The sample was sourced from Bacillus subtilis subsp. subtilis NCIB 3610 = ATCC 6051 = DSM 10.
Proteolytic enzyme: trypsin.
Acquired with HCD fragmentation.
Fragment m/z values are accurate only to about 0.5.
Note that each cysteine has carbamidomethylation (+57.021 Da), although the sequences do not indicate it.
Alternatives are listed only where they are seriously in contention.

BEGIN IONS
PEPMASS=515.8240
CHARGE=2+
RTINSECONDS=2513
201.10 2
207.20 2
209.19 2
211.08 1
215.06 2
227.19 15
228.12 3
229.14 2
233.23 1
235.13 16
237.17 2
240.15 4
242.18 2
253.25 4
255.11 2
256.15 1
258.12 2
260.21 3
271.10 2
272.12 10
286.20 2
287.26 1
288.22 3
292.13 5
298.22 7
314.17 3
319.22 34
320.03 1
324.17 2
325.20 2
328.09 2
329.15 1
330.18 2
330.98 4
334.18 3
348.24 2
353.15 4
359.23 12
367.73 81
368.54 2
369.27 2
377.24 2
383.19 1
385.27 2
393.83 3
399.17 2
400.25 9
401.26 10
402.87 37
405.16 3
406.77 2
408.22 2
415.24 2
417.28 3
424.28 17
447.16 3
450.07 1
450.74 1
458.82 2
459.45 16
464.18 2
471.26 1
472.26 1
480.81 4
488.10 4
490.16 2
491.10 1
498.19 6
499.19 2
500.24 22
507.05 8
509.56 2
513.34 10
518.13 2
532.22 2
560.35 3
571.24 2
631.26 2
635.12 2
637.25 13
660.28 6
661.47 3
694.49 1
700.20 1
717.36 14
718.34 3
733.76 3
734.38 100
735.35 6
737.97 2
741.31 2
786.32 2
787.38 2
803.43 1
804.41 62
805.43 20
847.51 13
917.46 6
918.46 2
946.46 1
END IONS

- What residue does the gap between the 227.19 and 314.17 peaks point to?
  Spacing 86.98 -> serine (S), residue mass 87.03.

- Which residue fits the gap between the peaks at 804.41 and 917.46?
  The gap is 113.05, which matches leucine or isoleucine (L/I), residue mass 113.08.

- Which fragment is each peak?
  y7 804.41
y7^2+ 402.87
b5-H2O 500.24
y7 isotope 805.43
y8^2+ 459.45
b2 227.19
y6 717.36
y6^2+ 359.23
y4 513.34
y2 272.12
y3 400.25
precursor-H2O^2+ 507.05
y8 917.46
y5 660.28
b4-H2O 353.15
y5 isotope 661.47
y6 isotope 718.34
b3 314.17
y7-NH3 787.38
y8 isotope 918.46

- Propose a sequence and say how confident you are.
  - LLSGFLKPR [very strong, 99%]